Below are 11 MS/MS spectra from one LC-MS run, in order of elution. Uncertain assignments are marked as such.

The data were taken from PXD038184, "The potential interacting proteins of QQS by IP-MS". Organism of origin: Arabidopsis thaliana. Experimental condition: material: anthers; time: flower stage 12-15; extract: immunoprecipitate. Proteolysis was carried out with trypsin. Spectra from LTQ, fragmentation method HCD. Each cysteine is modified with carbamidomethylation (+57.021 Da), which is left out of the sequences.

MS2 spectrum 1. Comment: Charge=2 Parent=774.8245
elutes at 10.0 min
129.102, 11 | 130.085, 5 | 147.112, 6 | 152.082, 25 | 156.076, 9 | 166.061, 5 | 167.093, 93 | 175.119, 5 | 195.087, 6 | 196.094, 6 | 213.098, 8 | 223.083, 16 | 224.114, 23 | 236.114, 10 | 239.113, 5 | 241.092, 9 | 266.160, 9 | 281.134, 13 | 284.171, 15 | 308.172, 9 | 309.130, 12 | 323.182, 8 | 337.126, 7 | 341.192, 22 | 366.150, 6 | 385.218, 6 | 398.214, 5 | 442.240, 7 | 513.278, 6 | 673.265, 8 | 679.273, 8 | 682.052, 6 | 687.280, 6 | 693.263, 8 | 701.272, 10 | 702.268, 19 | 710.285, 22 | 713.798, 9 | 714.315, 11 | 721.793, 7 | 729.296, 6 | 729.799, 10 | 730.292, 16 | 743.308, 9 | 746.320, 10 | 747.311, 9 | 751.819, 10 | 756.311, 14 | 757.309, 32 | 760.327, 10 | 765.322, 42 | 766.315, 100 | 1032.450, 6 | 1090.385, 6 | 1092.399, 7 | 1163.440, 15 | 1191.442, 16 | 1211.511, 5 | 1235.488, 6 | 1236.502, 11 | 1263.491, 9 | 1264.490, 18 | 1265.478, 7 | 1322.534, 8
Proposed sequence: no confident match

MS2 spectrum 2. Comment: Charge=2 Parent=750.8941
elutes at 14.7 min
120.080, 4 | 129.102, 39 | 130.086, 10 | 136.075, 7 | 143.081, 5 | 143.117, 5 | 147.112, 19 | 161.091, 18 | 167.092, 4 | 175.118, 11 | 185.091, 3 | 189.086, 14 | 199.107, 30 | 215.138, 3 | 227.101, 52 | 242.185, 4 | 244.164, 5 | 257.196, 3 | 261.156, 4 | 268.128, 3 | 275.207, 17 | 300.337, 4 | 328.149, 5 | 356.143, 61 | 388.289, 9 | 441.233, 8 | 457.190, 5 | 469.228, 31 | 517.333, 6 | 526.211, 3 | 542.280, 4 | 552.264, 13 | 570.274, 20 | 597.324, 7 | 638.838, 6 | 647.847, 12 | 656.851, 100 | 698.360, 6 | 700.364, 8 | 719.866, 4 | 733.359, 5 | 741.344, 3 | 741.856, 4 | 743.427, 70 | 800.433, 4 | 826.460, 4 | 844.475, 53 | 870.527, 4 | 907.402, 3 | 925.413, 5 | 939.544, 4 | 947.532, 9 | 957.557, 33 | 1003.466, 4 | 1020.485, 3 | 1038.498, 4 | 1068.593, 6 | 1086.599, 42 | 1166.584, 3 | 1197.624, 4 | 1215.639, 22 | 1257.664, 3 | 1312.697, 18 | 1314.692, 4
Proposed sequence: TSPEELTPEEIKK
Confidence: 99%
Monoisotopic mass: 1499.7719 Da
Error: +1.2 ppm
Matched intensity: 84%
Order not fixed by the main ion series: P8-E9
Peak identities:
| m/z | ion |
|---|---|
| 147.112 | y(1) |
| 275.207 | y(2) |
| 388.289 | y(3) |
| 517.333 | y(4) |
| 743.427 | y(6) |
| 844.475 | y(7) |
| 957.557 | y(8) |
| 1086.599 | y(9) |
| 1215.639 | y(10) |
| 1312.697 | y(11) |
| 656.851 | y(11)++ |
| 700.364 | y(12)++ |
| 189.086 | b(2) |
| 129.102 | y(1)-H2O |
| 130.086 | y(1)-NH3 |
| 257.196 | y(2)-H2O |
| 826.460 | y(7)-H2O |
| 939.544 | y(8)-H2O |
| 1068.593 | y(9)-H2O |
| 1197.624 | y(10)-H2O |
| 647.847 | y(11)-H2O++ |
| 268.128 | b(3)-H2O |
| 526.211 | b(5)-H2O |
| 161.091 | a(2) |
| 185.091 | SP internal |
| 199.107 | TP internal |
| 215.138 | LT internal |
| 227.101 | PE internal |
| 242.185 | IK internal |
| 328.149 | TPE internal |
| 356.143 | PEE internal |
| 441.233 | ELTP internal |
| 457.190 | TPEE internal |
| 469.228 | PEEL internal |
| 570.274 | PEELT internal |
| 597.324 | PEEIK internal |

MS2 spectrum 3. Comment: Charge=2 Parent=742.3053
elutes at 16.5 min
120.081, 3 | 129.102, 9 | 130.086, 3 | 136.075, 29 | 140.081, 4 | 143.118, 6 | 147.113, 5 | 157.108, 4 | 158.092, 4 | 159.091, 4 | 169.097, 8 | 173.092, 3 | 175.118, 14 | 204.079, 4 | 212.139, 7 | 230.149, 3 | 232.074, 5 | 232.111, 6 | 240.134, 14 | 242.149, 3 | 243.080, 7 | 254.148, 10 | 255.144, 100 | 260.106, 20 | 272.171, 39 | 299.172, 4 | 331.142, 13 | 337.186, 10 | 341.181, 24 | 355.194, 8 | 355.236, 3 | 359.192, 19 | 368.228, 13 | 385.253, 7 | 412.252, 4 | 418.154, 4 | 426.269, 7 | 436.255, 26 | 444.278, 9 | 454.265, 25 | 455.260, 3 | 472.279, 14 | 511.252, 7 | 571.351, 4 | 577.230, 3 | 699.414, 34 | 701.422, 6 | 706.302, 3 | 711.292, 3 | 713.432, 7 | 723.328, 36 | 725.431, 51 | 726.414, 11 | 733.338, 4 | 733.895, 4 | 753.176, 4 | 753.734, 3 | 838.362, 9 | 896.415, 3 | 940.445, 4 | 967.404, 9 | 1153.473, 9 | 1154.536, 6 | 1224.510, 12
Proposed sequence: VCAWEDPDSNYK
Confidence: 90%
Monoisotopic mass: 1482.6085 Da
Error: -8.4 ppm
Matched intensity: 24%
Order not fixed by the main ion series: V1-C2, P7-D8, S9-Y11
Peak identities:
| m/z | ion |
|---|---|
| 147.113 | y(1) |
| 511.252 | y(4) |
| 723.328 | y(6) |
| 838.362 | y(7) |
| 967.404 | y(8) |
| 1153.473 | y(9) |
| 1224.510 | y(10) |
| 260.106 | b(2) |
| 331.142 | b(3) |
| 129.102 | y(1)-H2O |
| 130.086 | y(1)-NH3 |
| 706.302 | y(6)-NH3 |
| 232.111 | a(2) |
| 418.154 | CAW internal |
| 136.075 | immonium Y |
| 159.091 | immonium W |

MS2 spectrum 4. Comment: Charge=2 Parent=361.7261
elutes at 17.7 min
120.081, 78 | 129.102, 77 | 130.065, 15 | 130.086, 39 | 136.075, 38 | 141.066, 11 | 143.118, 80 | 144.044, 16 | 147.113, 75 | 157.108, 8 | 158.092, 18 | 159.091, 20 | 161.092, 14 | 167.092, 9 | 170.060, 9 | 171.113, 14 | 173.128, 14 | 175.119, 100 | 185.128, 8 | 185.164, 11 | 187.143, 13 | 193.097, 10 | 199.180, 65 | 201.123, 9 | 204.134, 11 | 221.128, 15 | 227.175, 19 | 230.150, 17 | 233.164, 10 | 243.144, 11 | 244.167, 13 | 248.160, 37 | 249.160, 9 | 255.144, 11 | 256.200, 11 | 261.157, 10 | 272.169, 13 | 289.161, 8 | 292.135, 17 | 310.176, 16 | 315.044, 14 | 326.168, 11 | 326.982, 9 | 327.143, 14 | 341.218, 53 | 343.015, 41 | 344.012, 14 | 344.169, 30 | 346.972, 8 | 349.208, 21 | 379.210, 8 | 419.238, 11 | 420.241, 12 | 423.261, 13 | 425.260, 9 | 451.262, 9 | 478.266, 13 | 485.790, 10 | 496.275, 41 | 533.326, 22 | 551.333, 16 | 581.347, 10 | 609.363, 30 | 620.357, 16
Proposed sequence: not identified

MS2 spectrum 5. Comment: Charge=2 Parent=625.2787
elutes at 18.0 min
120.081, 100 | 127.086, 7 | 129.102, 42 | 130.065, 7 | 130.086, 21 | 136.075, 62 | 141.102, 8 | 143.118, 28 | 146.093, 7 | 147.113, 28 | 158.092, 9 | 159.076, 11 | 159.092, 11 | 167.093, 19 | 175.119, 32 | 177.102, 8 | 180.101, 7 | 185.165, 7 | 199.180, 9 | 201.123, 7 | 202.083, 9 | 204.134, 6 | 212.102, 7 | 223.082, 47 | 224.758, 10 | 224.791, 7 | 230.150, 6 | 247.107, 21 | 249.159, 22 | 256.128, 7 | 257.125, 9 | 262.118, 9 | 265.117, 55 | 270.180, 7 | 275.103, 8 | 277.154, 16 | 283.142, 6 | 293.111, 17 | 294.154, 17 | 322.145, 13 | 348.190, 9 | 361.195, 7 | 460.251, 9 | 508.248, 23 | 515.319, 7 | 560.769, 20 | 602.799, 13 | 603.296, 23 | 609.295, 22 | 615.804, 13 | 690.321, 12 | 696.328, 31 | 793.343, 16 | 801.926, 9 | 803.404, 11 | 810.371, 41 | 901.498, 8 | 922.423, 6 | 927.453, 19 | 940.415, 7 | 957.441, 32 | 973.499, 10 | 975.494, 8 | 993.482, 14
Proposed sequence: EYFNSTGFER
Confidence: 95%
Monoisotopic mass: 1248.5411 Da
Error: +1.4 ppm
Matched intensity: 44%
Source protein: Magnesium protoporphyrin IX methyltransferase, chloroplastic (CHLM, Q9SW18)
Protein positions: 95-104
Order not fixed by the main ion series: E1-Y2, G7-E9
Peak identities:
| m/z | ion |
|---|---|
| 175.119 | y(1) |
| 508.248 | y(4) |
| 609.295 | y(5) |
| 696.328 | y(6) |
| 810.371 | y(7) |
| 957.441 | y(8) |
| 293.111 | b(2) |
| 158.092 | y(1)-NH3 |
| 793.343 | y(7)-NH3 |
| 940.415 | y(8)-NH3 |
| 275.103 | b(2)-H2O |
| 265.117 | a(2) |
| 159.076 | TG internal |
| 202.083 | NS internal |
| 262.118 | FN internal |
| 120.081 | immonium F |
| 136.075 | immonium Y |

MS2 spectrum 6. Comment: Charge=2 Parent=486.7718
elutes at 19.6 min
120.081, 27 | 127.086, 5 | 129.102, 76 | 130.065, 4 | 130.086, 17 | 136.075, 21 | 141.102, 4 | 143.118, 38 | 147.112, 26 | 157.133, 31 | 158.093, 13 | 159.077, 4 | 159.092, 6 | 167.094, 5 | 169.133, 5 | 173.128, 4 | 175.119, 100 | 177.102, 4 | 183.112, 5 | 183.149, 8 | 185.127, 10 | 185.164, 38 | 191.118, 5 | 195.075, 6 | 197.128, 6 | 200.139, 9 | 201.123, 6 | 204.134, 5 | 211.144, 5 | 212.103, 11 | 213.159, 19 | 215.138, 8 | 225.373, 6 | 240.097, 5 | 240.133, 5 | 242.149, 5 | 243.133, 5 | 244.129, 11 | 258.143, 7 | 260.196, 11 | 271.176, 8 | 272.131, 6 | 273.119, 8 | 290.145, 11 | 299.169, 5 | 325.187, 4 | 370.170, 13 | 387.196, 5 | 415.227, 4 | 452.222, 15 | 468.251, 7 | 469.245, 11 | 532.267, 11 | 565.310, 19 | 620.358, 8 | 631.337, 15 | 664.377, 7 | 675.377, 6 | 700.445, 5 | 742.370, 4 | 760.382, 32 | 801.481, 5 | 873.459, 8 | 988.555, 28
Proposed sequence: VLEVLEDR
Confidence: 99%
Monoisotopic mass: 971.5288 Da
Error: +0.3 ppm
Matched intensity: 32%
Order not fixed by the main ion series: L5-E6
Peak identities:
| m/z | ion |
|---|---|
| 175.119 | y(1) |
| 290.145 | y(2) |
| 532.267 | y(4) |
| 631.337 | y(5) |
| 760.382 | y(6) |
| 873.459 | y(7) |
| 213.159 | b(2) |
| 158.093 | y(1)-NH3 |
| 272.131 | y(2)-H2O |
| 273.119 | y(2)-NH3 |
| 742.370 | y(6)-H2O |
| 185.164 | a(2) |

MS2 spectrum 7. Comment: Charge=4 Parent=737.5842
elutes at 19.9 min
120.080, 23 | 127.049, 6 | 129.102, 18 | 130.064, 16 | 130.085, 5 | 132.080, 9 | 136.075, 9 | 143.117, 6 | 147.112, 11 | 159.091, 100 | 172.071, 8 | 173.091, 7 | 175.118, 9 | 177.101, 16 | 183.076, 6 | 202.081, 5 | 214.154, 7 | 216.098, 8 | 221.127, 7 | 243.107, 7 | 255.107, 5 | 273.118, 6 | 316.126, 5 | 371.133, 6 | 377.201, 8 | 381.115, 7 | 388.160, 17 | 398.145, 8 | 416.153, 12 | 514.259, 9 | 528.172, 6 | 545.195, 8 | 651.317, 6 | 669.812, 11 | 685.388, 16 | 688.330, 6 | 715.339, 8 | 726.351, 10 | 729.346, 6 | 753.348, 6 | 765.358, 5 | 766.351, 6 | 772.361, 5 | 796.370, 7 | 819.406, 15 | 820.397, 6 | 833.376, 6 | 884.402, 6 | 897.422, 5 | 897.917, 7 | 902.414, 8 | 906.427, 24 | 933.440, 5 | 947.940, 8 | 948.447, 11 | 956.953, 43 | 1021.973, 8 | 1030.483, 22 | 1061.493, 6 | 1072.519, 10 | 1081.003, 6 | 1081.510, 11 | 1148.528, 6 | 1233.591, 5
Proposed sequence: not identified

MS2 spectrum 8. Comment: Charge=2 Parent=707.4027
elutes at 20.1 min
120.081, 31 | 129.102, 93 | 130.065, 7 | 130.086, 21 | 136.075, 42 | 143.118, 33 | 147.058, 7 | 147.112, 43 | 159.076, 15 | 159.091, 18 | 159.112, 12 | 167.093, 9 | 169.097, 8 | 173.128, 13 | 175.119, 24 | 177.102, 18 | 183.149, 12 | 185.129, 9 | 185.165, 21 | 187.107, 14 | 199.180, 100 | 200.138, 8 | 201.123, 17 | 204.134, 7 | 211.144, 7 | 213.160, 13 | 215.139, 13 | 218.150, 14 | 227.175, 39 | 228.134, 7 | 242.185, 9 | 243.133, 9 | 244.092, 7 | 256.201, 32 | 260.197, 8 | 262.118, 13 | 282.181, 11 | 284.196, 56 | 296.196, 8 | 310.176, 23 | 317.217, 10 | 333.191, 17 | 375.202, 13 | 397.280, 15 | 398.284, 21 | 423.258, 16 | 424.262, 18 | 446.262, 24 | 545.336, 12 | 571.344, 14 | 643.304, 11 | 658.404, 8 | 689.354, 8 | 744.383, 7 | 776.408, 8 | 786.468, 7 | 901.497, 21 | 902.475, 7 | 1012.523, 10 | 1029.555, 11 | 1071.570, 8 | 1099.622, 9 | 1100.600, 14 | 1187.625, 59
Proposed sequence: IISAQDQLVEVAK
Confidence: 99%
Monoisotopic mass: 1412.7875 Da
Error: +2.4 ppm
Matched intensity: 42%
Order not fixed by the main ion series: Q7-V9
Peak identities:
| m/z | ion |
|---|---|
| 147.112 | y(1) |
| 218.150 | y(2) |
| 317.217 | y(3) |
| 446.262 | y(4) |
| 786.468 | y(7) |
| 901.497 | y(8) |
| 1029.555 | y(9) |
| 1100.600 | y(10) |
| 1187.625 | y(11) |
| 227.175 | b(2) |
| 129.102 | y(1)-H2O |
| 130.086 | y(1)-NH3 |
| 200.138 | y(2)-H2O |
| 201.123 | y(2)-NH3 |
| 1012.523 | y(9)-NH3 |
| 296.196 | b(3)-H2O |
| 199.180 | a(2) |

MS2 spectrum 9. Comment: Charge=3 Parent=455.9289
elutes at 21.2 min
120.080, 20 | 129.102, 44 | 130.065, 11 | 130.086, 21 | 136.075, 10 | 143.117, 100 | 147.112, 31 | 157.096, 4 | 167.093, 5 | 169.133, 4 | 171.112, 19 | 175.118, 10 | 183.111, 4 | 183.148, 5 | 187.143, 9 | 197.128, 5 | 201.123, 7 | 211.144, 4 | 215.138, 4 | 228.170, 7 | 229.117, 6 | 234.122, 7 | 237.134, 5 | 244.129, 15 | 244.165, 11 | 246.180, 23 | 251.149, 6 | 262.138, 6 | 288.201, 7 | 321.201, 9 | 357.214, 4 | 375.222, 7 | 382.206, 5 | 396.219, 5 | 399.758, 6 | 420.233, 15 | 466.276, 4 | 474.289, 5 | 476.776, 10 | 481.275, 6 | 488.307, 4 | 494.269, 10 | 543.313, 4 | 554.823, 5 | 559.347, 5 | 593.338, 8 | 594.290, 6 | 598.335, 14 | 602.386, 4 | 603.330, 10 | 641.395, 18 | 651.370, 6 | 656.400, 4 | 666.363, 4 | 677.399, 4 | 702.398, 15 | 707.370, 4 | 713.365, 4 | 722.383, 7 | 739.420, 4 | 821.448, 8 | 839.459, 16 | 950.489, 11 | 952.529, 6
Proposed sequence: GLSGVLHVEVEVK
Confidence: 99%
Monoisotopic mass: 1364.7664 Da
Error: -1.1 ppm
Matched intensity: 61%
Order not fixed by the main ion series: G1-L2, G4-V5
Peak identities:
| m/z | ion |
|---|---|
| 147.112 | y(1) |
| 246.180 | y(2) |
| 375.222 | y(3) |
| 474.289 | y(4) |
| 603.330 | y(5) |
| 702.398 | y(6) |
| 839.459 | y(7) |
| 420.233 | y(7)++ |
| 476.776 | y(8)++ |
| 554.823 | y(10)++ |
| 598.335 | y(11)++ |
| 171.112 | b(2) |
| 129.102 | y(1)-H2O |
| 130.086 | y(1)-NH3 |
| 228.170 | y(2)-H2O |
| 357.214 | y(3)-H2O |
| 821.448 | y(7)-H2O |
| 396.219 | b(5)-H2O |
| 143.117 | a(2) |
| 157.096 | GV internal |
| 183.111 | LS-H2O internal |
| 201.123 | LS internal |
| 229.117 | VE internal |
| 237.134 | HV internal |
| 244.129 | SGV internal |
| 251.149 | LH internal |

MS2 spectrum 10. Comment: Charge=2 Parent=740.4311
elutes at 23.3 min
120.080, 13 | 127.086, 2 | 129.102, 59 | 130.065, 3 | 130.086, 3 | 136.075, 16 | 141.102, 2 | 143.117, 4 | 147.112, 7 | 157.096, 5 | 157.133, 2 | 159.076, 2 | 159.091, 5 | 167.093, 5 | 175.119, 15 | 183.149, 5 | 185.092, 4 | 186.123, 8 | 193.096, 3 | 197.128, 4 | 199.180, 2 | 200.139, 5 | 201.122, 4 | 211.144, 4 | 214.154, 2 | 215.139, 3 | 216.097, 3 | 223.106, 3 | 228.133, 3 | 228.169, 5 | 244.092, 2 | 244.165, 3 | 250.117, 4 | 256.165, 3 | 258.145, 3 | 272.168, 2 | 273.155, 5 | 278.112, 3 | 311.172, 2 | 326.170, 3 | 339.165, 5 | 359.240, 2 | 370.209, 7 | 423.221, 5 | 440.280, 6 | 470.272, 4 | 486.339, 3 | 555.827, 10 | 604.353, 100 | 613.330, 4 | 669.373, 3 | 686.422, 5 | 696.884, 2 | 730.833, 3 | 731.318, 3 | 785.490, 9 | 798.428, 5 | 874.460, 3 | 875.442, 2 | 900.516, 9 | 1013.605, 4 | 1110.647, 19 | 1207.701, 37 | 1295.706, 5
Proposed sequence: SGKPPLDVAELVVR
Confidence: 99%
Monoisotopic mass: 1478.8457 Da
Error: +1.3 ppm
Matched intensity: 51%
Order not fixed by the main ion series: S1-K3, A9-E10, L11-V13
Peak identities:
| m/z | ion |
|---|---|
| 175.119 | y(1) |
| 486.339 | y(4) |
| 686.422 | y(6) |
| 785.490 | y(7) |
| 900.516 | y(8) |
| 1013.605 | y(9) |
| 1110.647 | y(10) |
| 555.827 | y(10)++ |
| 1207.701 | y(11) |
| 604.353 | y(11)++ |
| 273.155 | b(3) |
| 370.209 | b(4) |
| 183.149 | PL-CO internal |
| 186.123 | GK internal |
| 211.144 | PL internal |
| 326.170 | PLD internal |
| 423.221 | PPLD internal |

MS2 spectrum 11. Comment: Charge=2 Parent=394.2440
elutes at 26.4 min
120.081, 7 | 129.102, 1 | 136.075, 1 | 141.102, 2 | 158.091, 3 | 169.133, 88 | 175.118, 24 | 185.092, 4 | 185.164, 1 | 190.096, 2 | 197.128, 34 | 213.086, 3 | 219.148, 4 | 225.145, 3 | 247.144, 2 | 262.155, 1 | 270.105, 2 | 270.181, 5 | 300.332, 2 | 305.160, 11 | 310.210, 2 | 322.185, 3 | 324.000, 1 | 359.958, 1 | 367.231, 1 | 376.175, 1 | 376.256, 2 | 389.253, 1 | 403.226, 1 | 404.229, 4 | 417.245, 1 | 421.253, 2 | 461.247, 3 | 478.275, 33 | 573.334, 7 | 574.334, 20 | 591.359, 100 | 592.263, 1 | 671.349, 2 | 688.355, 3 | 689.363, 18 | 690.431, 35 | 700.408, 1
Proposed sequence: VPAVVFR
Confidence: 45%
Peak identities:
| m/z | ion |
|---|---|
| 175.118 | y(1) |
| 322.185 | y(2) |
| 421.253 | y(3) |
| 591.359 | y(5) |
| 197.128 | b(2) |
| 367.231 | b(4) |
| 158.091 | y(1)-NH3 |
| 305.160 | y(2)-NH3 |
| 404.229 | y(3)-NH3 |
| 574.334 | y(5)-NH3 |
| 169.133 | a(2) |
| 219.148 | VF-CO internal |
| 247.144 | VF internal |
| 270.181 | AVV internal |
| 417.245 | AVVF internal |
| 120.081 | immonium F |